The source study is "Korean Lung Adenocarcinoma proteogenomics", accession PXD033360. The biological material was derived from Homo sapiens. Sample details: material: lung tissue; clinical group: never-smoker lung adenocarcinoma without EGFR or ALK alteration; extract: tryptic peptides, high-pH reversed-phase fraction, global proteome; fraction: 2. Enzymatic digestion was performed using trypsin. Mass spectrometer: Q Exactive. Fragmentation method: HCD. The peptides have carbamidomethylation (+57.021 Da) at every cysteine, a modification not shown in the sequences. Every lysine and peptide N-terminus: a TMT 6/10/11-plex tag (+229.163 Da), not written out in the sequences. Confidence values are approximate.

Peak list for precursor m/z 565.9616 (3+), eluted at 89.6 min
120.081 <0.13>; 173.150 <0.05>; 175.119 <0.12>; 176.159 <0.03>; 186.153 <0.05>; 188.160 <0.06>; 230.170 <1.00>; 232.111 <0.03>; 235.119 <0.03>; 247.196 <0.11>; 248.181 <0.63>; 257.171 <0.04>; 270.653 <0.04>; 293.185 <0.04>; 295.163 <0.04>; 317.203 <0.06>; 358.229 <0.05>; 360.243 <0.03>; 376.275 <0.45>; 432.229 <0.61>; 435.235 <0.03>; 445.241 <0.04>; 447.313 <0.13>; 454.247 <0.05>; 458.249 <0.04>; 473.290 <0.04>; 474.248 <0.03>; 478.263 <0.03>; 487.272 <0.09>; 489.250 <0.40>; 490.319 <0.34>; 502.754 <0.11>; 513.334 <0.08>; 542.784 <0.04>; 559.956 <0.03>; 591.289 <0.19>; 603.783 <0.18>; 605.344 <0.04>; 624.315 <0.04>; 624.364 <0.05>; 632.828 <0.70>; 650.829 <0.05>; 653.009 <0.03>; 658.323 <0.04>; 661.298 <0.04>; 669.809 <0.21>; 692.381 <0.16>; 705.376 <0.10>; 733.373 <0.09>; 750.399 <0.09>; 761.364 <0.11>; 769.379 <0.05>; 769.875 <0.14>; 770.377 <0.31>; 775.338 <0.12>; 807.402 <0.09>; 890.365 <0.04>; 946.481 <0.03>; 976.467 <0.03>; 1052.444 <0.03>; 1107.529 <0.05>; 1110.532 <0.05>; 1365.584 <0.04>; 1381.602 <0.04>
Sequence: SDGPFRDSDNK
Confidence in the match: 0.99
Modified residues: only the fixed ones | Molecular formula: C66[13C]8H116N18[15N]2O25 | Bonds covered: 9 of 10 | Stretches of unproven order: P4-F5
Interpreted peaks: 120.08 [F immonium]; 230.17 [intact tag]; 317.20 [b1]; 376.28 [y1]; 432.23 [b2]; 445.24 [b6 2+]; 458.25 [GPFR internal]; 473.29 [y2-NH3]; 489.25 [b3]; 490.32 [y2]; 502.75 [b7 2+]; 559.96 [parent-H2O 3+]; 603.78 [b9 2+]; 605.34 [y3]; 624.32 [y9-NH3 2+]; 632.83 [y9 2+]; 692.38 [y4]; 705.38 [a5]; 733.37 [b5]; 807.40 [y5]; 946.48 [y6-NH3]